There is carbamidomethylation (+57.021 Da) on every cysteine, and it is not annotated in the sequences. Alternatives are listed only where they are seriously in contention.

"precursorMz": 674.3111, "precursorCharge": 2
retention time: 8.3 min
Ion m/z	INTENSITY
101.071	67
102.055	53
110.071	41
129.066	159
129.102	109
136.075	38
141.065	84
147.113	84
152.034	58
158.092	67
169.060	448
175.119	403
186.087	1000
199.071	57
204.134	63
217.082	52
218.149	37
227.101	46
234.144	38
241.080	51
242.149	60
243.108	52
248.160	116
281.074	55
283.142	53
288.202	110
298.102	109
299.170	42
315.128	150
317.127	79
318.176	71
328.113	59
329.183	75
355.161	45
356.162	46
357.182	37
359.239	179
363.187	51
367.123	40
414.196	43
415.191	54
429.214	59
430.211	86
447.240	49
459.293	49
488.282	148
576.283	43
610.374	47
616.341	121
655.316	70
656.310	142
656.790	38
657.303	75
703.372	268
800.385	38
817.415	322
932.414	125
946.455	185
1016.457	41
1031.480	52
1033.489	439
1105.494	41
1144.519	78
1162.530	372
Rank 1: GQESENSQEAIR (0.99)
Modifications: none
Chemical formula: C52H86N18O24
Theoretical neutral mass: 1346.6062 Da
Precursor mass error: +1.0 ppm
Intensity explained: 64%
Backbone bonds with an ion: 10 of 11
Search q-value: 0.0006
Measured neutral mass: 1346.608 Da
Order taken from the database: G1-Q2
Fragment annotation: 101.07: Imm-Q; 102.06: Imm-E; 158.09: a2; 169.06: b2-NH3; 175.12: y1; 186.09: b2; 199.07: int ES-H2O; 217.08: int ES; 288.20: y2; 298.10: b3-NH3; 315.13: b3; 359.24: y3; 488.28: y4; 616.34: y5; 703.37: y6; 800.39: y7-NH3; 817.42: y7; 946.46: y8; 1016.46: y9-NH3; 1033.49: y9; 1144.52: y10-H2O; 1162.53: y10

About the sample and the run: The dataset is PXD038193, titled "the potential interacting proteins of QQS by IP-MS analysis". The sample derives from Arabidopsis thaliana. Conditions of this sample: material: anthers; time: flower stage 12-15; genotype: QQS overexpression (35S:QQS-GFP); extract: anti-GFP immunoprecipitation. The enzyme used for digestion was trypsin. For these measurements the instrument was LTQ and fragmentation was done by HCD.